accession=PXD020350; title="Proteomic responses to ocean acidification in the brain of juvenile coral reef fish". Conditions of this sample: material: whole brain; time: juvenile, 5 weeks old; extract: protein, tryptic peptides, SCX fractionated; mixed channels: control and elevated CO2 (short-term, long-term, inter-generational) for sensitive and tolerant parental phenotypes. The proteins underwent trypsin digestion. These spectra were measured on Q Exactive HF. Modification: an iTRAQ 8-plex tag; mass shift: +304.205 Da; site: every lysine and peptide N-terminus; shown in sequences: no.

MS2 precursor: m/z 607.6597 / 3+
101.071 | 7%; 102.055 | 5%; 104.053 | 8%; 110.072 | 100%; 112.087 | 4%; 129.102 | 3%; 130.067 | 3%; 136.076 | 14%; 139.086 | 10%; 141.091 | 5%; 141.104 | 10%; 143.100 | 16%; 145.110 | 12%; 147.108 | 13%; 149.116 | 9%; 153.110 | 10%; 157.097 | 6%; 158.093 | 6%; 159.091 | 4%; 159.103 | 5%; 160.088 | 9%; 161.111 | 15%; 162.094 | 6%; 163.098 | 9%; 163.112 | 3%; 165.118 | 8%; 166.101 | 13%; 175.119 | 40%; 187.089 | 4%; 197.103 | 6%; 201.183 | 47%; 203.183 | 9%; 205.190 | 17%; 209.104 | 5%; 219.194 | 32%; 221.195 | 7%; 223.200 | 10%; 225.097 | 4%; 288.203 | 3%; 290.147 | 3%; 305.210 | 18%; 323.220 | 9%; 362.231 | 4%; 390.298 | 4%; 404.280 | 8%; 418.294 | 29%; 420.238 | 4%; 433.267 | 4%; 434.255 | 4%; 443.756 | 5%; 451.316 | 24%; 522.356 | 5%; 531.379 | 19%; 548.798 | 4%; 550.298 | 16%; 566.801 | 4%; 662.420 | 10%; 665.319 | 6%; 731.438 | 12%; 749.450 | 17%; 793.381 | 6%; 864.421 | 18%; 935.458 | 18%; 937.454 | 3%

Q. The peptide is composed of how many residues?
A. 13 amino acid residues.

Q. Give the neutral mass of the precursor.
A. 1819.957 Da, calculated as (m/z − 1.00728) × 3.

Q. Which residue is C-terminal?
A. R, that is, arginine.

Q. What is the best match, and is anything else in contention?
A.
1) ILMSHAAQDFIDR	0.99

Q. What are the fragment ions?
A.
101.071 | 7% [Imm-Q]; 102.055 | 5% [none]; 104.053 | 8% [Imm-M]; 110.072 | 100% [Imm-H]; 112.087 | 4% [Imm-R-NH3]; 129.102 | 3% [none]; 130.067 | 3% [none]; 136.076 | 14% [none]; 139.086 | 10% [none]; 141.091 | 5% [none]; 141.104 | 10% [none]; 143.100 | 16% [none]; 145.110 | 12% [none]; 147.108 | 13% [none]; 149.116 | 9% [none]; 153.110 | 10% [none]; 157.097 | 6% [none]; 158.093 | 6% [y1-NH3]; 159.091 | 4% [none]; 159.103 | 5% [none]; 160.088 | 9% [none]; 161.111 | 15% [none]; 162.094 | 6% [none]; 163.098 | 9% [none]; 163.112 | 3% [none]; 165.118 | 8% [none]; 166.101 | 13% [none]; 175.119 | 40% [y1]; 187.089 | 4% [none]; 197.103 | 6% [int SH-CO]; 201.183 | 47% [none]; 203.183 | 9% [none]; 205.190 | 17% [none]; 209.104 | 5% [int HA]; 219.194 | 32% [none]; 221.195 | 7% [none]; 223.200 | 10% [none]; 225.097 | 4% [int SH]; 288.203 | 3% [none]; 290.147 | 3% [y2]; 305.210 | 18% [intact tag]; 323.220 | 9% [none]; 362.231 | 4% [none]; 390.298 | 4% [a1]; 404.280 | 8% [none]; 418.294 | 29% [b1]; 420.238 | 4% [none]; 433.267 | 4% [none]; 434.255 | 4% [none]; 443.756 | 5% [b5 2+]; 451.316 | 24% [none]; 522.356 | 5% [none]; 531.379 | 19% [b2]; 548.798 | 4% [none]; 550.298 | 16% [y4]; 566.801 | 4% [none]; 662.420 | 10% [b3]; 665.319 | 6% [y5]; 731.438 | 12% [b4-H2O]; 749.450 | 17% [b4]; 793.381 | 6% [y6]; 864.421 | 18% [y7]; 935.458 | 18% [y8]; 937.454 | 3% [none]

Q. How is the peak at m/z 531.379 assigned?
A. The ion at m/z 531.379 is b2, corresponding to the first 2 residues (IL), charge 1+.

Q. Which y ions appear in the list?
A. y1, y2, y4, y5, y6, y7 and y8.